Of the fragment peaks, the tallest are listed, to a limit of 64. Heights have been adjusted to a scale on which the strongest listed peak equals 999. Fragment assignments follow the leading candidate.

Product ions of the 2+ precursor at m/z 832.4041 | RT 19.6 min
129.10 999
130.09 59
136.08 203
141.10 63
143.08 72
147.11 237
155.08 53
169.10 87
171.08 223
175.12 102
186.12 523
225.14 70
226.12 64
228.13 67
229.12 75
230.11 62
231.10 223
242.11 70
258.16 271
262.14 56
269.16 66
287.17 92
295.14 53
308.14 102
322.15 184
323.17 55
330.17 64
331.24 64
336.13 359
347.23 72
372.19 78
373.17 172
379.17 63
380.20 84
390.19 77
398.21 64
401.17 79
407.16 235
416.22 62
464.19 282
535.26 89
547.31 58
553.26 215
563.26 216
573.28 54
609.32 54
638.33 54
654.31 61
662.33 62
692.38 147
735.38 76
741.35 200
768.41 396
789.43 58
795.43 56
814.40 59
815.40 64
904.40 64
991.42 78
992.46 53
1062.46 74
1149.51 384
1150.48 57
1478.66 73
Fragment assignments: 129.10 = y1-H2O, 130.09 = y1-NH3, 136.08 = immonium Y, 147.11 = y1, 169.10 = b2-NH3, 186.12 = b2, 262.14 = y2, 269.16 = b3-H2O, 287.17 = b3, 330.17 = internal TEV, 372.19 = y3-H2O, 373.17 = y3-NH3, 390.19 = y3, 398.21 = b4-H2O, 416.22 = b4, 535.26 = y4-H2O, 553.26 = y4, 654.31 = y5, 741.35 = y6, 904.40 = y7, 991.42 = y8, 992.46 = b10-H2O, 1062.46 = y9, 1149.51 = y10, 1478.66 = y13
Proposed sequence: GKTEVSASYSTYQDK
Conf.: 99%
Runners-up: none
Mods: none | Precursor error: +12.0 ppm | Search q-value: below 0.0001 | From protein: Membrane cofactor protein (LOC102899273, A0ABI7W837) | Location: 378-392 | Organism: Felis catus

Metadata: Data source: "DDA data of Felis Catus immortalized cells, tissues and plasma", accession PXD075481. Source organism: Felis catus. Conditions of this sample: material: brain tissue; health: healthy. The proteins underwent trypsin digestion. Measured on Q Exactive HF (HCD).